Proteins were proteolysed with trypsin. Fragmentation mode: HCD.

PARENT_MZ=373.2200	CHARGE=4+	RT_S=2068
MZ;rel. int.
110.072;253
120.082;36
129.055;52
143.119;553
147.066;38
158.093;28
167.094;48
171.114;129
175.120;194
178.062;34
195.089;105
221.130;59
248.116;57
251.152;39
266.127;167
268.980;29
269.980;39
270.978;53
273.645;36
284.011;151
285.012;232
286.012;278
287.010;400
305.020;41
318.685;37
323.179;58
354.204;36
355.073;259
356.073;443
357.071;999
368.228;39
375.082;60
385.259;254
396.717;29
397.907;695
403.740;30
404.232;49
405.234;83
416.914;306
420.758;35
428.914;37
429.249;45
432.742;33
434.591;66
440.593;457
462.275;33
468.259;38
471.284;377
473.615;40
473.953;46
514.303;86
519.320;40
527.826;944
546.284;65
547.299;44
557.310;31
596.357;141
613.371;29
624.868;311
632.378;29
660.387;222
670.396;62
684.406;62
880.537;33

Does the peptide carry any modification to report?
Nope.

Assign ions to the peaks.
110.07 is Imm-H, 143.12 is a_2, 158.09 is y_1-17, 167.09 is int. GH-28, 171.11 is b_2, 175.12 is y_1, 195.09 is int. GH, 251.15 is int. HL, 266.13 is int. AGH, 385.26 is y_3, 397.91 is y_10^3, 403.74 is b_8^2, 416.91 is y_11^3, 420.76 is y_7^2, 440.59 is y_12^3, 462.28 is y_8-18^2, 471.28 is y_8^2, 473.62 is y_13^3, 473.95 is y_13^3 M+1, 514.30 is y_4, 527.83 is y_9^2, 596.36 is y_10^2, 613.37 is y_5, 624.87 is y_11^2, 660.39 is y_12^2, 684.41 is y_6

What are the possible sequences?
AVAGHLTRAVEPLR
Confidence in the match: probable, 90%

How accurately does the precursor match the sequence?
The expected m/z is 373.2204, making the error -1.1 ppm.